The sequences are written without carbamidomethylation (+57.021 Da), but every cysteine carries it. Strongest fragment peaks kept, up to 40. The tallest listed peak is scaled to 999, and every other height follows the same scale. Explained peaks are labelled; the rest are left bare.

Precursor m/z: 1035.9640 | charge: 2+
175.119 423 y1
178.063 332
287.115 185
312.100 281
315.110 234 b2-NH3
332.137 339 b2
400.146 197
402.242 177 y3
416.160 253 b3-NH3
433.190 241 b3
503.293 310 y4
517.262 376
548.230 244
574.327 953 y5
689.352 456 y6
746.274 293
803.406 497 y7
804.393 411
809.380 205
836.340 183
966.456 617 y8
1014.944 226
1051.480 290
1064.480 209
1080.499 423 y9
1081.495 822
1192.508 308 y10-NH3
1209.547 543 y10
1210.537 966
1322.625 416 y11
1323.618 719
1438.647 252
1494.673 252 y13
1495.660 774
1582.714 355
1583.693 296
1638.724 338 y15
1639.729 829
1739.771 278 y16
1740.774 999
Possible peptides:
- CK(+43.01)TGSGDIENYNDATQVR, fair, 70%
- (+43.01)-CKTGSGDIENYNDATQVR, speculative, 20%
Positional isomers that this scan does not fully resolve.

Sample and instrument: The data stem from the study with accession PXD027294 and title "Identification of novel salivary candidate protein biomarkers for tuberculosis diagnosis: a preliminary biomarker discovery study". This one is from Homo sapiens. Experimental condition: material: saliva. Protease for the digest: trypsin. The spectra come from Q Exactive, and fragmentation was by HCD.